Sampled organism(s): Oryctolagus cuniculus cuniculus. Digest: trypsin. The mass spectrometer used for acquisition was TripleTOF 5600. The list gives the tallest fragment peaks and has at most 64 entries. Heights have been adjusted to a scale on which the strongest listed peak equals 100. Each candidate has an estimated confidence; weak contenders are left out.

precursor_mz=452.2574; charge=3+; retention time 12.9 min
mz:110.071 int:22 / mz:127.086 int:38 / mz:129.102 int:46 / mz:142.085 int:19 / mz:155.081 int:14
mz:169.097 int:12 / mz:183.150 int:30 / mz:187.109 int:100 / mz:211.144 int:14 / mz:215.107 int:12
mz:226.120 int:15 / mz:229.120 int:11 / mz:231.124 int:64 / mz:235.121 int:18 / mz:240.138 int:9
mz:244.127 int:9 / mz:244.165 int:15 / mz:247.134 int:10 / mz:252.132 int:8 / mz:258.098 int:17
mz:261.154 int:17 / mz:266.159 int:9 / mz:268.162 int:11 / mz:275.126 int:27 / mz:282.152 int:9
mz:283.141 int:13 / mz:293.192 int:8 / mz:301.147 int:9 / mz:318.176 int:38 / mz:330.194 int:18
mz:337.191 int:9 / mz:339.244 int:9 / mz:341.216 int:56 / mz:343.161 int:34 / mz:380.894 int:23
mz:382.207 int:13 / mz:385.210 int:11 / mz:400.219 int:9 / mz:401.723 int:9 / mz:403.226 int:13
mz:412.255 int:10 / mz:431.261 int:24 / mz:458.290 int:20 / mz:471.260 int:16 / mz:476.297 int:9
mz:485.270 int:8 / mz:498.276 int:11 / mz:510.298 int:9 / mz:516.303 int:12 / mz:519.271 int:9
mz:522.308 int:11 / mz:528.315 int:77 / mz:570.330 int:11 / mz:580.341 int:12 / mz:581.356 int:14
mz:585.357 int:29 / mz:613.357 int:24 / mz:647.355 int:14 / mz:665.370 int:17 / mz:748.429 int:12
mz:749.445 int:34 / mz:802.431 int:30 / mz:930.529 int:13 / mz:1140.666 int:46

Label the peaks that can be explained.
| m/z | ion |
|---|---|
| 261.154 | y2 +NK |
| 318.176 | y3 +G |
| 431.261 | y4 +L |
| 528.315 | y5 +P |
| 665.370 | y6 +H |
| 802.431 | y7 +H |
| 401.723 | y7(2+) |
| 930.529 | y8 +K |
| 522.308 | y9(2+) +L |
| 1140.666 | y10 +P |
| 380.894 | y10(3+) |
| 215.107 | b2 +DV |
| 129.102 | y1-H2O |
| 244.127 | y2-NH3 |
| 301.147 | y3-NH3 |
| 268.162 | b5-H2O(2+) |
| 337.191 | b6-NH3(2+) |
| 510.298 | b9-H2O(2+) |
| 187.109 | a2 |
| 382.207 | internal-PLGN |
| 476.297 | internal-PLKH |
| 516.303 | internal-LKHH |
| 613.357 | internal-PLKHH |
| 110.071 | H immonium |

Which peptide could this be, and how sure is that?
DVPLKHHPLGNK
Posterior probability: 99%
Close rivals: none